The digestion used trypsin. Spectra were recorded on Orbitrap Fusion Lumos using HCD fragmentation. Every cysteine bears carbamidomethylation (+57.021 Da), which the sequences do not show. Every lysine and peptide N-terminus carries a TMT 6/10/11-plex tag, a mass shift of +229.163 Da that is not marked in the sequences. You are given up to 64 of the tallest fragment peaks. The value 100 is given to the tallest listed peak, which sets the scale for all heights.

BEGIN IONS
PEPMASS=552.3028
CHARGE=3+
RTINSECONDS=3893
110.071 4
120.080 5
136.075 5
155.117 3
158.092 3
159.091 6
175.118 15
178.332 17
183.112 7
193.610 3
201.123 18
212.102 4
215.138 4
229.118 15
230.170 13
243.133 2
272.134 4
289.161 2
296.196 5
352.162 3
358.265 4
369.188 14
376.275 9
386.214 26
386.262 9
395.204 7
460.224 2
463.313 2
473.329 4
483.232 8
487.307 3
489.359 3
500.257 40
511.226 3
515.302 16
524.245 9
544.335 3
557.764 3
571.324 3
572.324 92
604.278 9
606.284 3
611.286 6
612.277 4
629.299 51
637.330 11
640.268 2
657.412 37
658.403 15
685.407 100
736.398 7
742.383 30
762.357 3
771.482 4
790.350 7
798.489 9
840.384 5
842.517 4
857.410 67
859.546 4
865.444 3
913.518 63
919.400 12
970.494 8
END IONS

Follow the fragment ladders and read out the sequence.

For precursor m/z 552.3028 and charge 3+: neutral mass 1653.887 Da.

Reading from the C-terminal end, the y series starts at water plus a proton (19.018):
y1 175.118: +156.100 = R
y2 289.161: +114.043 = N
y3 386.214: +97.053 = P
y4 500.257: +114.043 = N
y5 629.299: +129.042 = E
y6 742.383: +113.084 = L/I
y7 857.410: +115.027 = D
y8 970.494: +113.084 = L/I
Gap from the last y ion to MH+: 684.40 = a gap of unknown composition

b ions: N-terminus first, starting mass one proton (1.007):
b? 386.262: +385.255 = possibly R, or G + V, after taking off the terminal +229.16 (order not shown)
b? 515.302: +129.040 = E
b? 572.324: +57.022 = G
b? 685.407: +113.083 = L/I
b? 798.489: +113.082 = L/I
b? 913.518: +115.029 = D

What the steps support is <385.255>EGLLDLENPNR; they leave the rest open. Read L as L or I.

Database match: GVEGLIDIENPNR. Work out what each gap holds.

(tmt)-GV accounts for the 385.255 gap (calc. 385.253).
Peptide mass: 1653.889 Da (calculated).

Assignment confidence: near certain
Assignments:
685.407,b5
572.324,b4
857.410,y7
913.518,b7
629.299,y5
500.257,y4
657.412,a5
742.383,y6
386.214,y3
201.123,internal VE-CO
515.302,b3
229.118,internal VE
175.118,y1
369.188,y3-NH3
230.170,whole tag
798.489,b6
386.262,b2
970.494,y8
483.232,y4-NH3
611.286,y5-H2O
840.384,y7-NH3
212.102,internal NP
358.265,a2
272.134,y2-NH3
612.277,y5-NH3
215.138,internal IE-CO
193.610,y3^2
487.307,a3
158.092,y1-NH3
243.133,internal IE
289.161,y2
Further peaks fit a co-eluting peptide: DDGSWEVIEGYR, charge 3, m/z 552.27; its peaks: y3 395.204, b2 460.224, y4 524.245, b4 604.278, y5 637.330, y6 736.398, y7 865.444, b6 919.400